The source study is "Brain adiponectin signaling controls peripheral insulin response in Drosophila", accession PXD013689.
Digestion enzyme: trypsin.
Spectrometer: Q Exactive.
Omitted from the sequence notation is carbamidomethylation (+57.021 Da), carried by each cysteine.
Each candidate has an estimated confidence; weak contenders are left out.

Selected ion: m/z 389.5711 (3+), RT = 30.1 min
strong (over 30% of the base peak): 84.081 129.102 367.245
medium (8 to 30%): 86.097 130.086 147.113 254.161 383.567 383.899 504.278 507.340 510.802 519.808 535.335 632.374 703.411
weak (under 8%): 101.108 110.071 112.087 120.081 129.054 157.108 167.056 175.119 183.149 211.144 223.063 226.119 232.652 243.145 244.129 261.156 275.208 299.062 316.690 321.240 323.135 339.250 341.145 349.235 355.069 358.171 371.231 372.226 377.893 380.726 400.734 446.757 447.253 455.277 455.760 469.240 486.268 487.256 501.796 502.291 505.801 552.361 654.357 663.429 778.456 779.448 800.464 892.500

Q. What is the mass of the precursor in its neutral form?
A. 1165.691 Da, i.e. (m/z − 1.00728) × 3.

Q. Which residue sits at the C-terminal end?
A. K (lysine).

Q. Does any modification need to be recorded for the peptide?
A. No, none to report.

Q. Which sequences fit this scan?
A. RPLPAKDNKK
Conf.: near certain, 99%

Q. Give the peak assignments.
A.
immonium K-NH3	84.081
immonium L/I	86.097
immonium K	101.108
immonium R-NH3	112.087
y1-H2O	129.102
y1-NH3	130.086
y1	147.113
b3-H2O²⁺	175.119
internal PL-CO	183.149
internal PL	211.144
b4²⁺	232.652
internal NK	243.145
y4-NH3²⁺	244.129
b2	254.161
y2	275.208
y5²⁺	316.690
a3	339.250
b3-H2O	349.235
internal KDN	358.171
b3	367.245
y3-NH3	372.226
b7-H2O²⁺	380.726
precursor-H2O³⁺	383.567
precursor-NH3³⁺	383.899
y7²⁺	400.734
b8²⁺	446.757
y4-H2O	486.268
y4-NH3	487.256
b9-H2O²⁺	501.796
b9-NH3²⁺	502.291
y4	504.278
y9²⁺	505.801
a5	507.340
b9²⁺	510.802
b5	535.335
y5	632.374
internal PAKDNK	654.357
b6	663.429
y6	703.411
b7	778.456
y7	800.464
b8	892.500

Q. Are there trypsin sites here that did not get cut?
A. The sequence shows 2: after K6 and K9.

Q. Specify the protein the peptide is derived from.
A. Small ribosomal subunit protein eS6 (RpS6, P29327), residues 160 to 169 (other genes whose proteins hold it: 1).

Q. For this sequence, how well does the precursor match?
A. The computed m/z is 389.5717; the error is therefore -1.4 ppm.

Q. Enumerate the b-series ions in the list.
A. b2, b3, b4, b5, b6, b7, b8 and b9.